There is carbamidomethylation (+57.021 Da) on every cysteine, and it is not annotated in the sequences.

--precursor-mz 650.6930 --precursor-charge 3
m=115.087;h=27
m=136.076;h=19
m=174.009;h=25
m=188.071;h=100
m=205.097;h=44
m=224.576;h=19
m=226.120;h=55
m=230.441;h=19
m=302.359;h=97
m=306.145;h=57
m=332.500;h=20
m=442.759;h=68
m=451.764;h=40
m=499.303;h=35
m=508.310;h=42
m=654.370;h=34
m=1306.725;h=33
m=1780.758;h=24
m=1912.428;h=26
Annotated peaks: y1 +W 205.10; y2 +T 306.15; b8^2+ 451.76; b9^2+ +I 508.31; b11 +YQ 1306.73; b8-18^2+ 442.76; b9-18^2+ 499.30; int. QP 226.12; imm. Y 136.08
Interpretation: RPISPHLTIYQPQLTW - 90%
PTMs: none
Elemental formula: C92H140N24O23
Precursor mass error: +2.5 ppm
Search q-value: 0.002
Protein: Succinate dehydrogenase [ubiquinone] cytochrome b subunit, mitochondrial (SDH3, P33421)
Species: Saccharomyces cerevisiae
Stretches of unproven order: R1-T8, Y10-Q11, P12-L14

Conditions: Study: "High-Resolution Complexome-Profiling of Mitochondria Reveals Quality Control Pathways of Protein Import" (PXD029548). Source species: Saccharomyces cerevisiae. The sample: material: isolated mitochondria; extract: digitonin-solubilised protein complexes, blue native gel slice; fraction: gel slice 113. Proteolytic enzyme: trypsin. MS used: Orbitrap Exploris 480.